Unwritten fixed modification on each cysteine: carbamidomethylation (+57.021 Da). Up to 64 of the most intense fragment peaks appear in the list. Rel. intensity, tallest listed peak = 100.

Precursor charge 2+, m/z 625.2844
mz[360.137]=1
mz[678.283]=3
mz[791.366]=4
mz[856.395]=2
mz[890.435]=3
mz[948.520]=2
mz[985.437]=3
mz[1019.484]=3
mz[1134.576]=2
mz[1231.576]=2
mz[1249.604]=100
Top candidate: TEEVIEDVCR (90%)
Explained intensity: 12%; Cleavages seen: 4 of 9; Source protein: homoisocitrate dehydrogenase (PDIGIT_LOCUS9280, A0A9W4UGQ5); Protein positions: 348-357; Organism: Periconia digitata; Observed mass: 1248.554 Da
Peak assignments:
360.137	b(3)
678.283	y(5)
791.366	y(6)
890.435	y(7)
1019.484	y(8)

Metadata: Sample source (organism): Periconia digitata. Protein cleavage by trypsin. The data come from timsTOF Pro.